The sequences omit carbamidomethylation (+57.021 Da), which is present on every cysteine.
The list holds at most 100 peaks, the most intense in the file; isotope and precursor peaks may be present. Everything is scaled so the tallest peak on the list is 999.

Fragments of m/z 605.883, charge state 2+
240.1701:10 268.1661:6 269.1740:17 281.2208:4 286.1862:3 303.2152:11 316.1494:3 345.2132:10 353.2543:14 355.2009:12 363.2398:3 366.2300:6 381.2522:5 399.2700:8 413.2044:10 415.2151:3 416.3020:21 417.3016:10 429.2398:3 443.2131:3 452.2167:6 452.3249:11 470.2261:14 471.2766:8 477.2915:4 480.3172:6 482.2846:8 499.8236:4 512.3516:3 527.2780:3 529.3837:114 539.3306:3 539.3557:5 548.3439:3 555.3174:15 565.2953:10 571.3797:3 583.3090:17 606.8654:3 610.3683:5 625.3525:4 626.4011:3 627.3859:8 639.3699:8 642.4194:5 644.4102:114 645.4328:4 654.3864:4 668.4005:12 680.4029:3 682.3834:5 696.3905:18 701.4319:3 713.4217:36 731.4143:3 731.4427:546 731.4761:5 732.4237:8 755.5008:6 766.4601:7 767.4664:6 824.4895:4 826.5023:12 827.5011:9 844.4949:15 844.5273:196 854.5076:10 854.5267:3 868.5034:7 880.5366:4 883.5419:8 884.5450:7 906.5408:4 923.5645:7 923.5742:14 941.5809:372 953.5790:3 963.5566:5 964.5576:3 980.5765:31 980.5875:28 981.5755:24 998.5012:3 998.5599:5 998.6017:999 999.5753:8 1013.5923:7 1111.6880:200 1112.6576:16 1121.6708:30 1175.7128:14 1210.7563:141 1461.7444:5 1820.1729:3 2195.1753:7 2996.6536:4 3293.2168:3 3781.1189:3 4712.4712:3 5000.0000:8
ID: VLGPISDILKR - very high
Molecular formula: C55H99N15O15; Monoisotopic mass: 1209.7445 Da; Backbone bonds with an ion: 9 of 10; Order taken from the database: K10-R11
Peak identities: int LGP 268.1661; y2-NH3 286.1862; y2 303.2152; int ISD 316.1494; int GPIS 355.2009; int LGPI 381.2522; y3-NH3 399.2700; int PISD 413.2044; y3 416.3020; y3 isotope 417.3016; a5 452.3249; b5 480.3172; y4-NH3 512.3516; y4 529.3837; y5-H2O 626.4011; y5-NH3 627.3859; int PISDIL 639.3699; y5 644.4102; a7 654.3864; b7 682.3834; y6 731.4427; y7 844.5273; y8-H2O 923.5742; y8 941.5809; y9-H2O 980.5875; y9 998.6017; y10 1111.6880; precursor 1210.7563
Likely co-fragmented peptide: VVEEIAIIPTK, 2+, precursor 606.37. Ions: y3 345.2132; y5 571.3797; y6 642.4194; y7 755.5008; y8 884.5450; y9 1013.5923; y10 1112.6576

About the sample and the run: Biological source: Adineta vaga. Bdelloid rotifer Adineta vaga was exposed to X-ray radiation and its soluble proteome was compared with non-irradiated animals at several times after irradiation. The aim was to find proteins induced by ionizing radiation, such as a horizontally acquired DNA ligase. Sample details: material: whole animal soluble protein extract. The proteins had been digested by trypsin. Instrument for these spectra: timsTOF Pro.